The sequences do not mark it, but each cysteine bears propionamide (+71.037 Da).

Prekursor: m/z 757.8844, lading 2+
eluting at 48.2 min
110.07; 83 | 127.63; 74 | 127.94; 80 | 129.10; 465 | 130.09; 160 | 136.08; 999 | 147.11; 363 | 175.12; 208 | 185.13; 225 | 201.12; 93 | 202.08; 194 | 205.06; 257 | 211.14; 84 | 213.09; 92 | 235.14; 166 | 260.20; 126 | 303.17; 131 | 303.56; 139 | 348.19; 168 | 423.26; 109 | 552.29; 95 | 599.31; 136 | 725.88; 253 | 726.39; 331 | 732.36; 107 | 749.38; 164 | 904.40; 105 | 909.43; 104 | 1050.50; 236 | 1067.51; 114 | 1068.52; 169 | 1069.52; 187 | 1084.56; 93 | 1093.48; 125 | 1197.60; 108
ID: GM[+15.9949]LKDSAMLEYLK
ID confidence: 99%
Calculated monoisotopic mass: 1513.7520 Da
Mass error: +1.5 ppm
Share of listed intensity explained: 56%
Measured neutral mass: 1513.754 Da
Explained peaks:
147.11,y1
260.20,y2
423.26,y3
1069.52,y9
1197.60,y10
599.31,y10(2+)
205.06,b2
129.10,y1-H2O
130.09,y1-NH3
725.88,prec-CH4SO(2+)
749.38,prec-NH3(2+)
136.08,imm(Y)
726.39,prec-CH4SO(2+)+i

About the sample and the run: This sample is of Bos taurus origin. The sample: strain: German Holstein; material: kidney cortex and medulla; medium: total mixed ration, 15% crude protein. Proteins were proteolysed with trypsin. The mass spectrometer was Q Exactive HF.